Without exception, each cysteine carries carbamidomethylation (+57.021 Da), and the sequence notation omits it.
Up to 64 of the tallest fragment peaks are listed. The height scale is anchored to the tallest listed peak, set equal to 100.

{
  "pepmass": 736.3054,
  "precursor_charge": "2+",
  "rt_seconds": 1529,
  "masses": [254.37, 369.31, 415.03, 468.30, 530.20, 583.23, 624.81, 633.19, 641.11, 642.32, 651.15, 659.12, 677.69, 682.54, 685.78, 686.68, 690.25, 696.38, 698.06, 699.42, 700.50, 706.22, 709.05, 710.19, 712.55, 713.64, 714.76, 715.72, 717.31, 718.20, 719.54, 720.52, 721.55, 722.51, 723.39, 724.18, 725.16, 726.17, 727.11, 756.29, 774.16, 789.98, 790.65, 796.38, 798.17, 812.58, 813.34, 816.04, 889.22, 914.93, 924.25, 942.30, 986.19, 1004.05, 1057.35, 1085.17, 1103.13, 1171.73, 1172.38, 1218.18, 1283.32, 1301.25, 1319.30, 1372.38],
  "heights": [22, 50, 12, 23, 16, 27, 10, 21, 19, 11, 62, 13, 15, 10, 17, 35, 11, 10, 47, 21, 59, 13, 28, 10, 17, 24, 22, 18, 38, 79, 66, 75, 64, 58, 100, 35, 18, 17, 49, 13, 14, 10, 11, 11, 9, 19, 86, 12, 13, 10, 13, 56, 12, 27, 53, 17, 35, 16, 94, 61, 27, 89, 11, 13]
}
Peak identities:
369.31,y3+
468.30,y4+
583.23,y5+
698.06,y6+
813.34,y7+
942.30,y8+
1057.35,y9+
1172.38,y10+
1301.25,y11+
651.15,y11++
1372.38,y12+
686.68,y12++
415.03,b4+
530.20,b5+
659.12,b6+
774.16,b7+
889.22,b8+
1004.05,b9+
1103.13,b10+
1218.18,b11+
1319.30,b12+
924.25,y8-H2O+
1283.32,y11-H2O+
641.11,b6-H2O+
756.29,b7-H2O+
986.19,b9-H2O+
1085.17,b10-H2O+
727.11,prec-H2O++
Peptide candidates:
1. VAEDDEDDDVDTK(+6), 0.99
PTMs: a heavy SILAC label on K13
Elemental formula: C51[13C]6H88N14O31
Calculated monoisotopic mass: 1470.5941 Da
Bonds covered: 12 of 12
Observed mass: 1470.596 Da
Order taken from the database: none

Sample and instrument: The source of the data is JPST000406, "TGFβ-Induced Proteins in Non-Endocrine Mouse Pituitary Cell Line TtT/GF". Organism: Mus musculus. Sample conditions: strain: TtT/GF; material: cultured cells; silac mix: vehicle (light) and TGFβ (heavy); fraction: fraction 16. The digestion used trypsin. Tandem mass spectra were obtained on LTQ Orbitrap. Fragment tolerance: 0.5 m/z.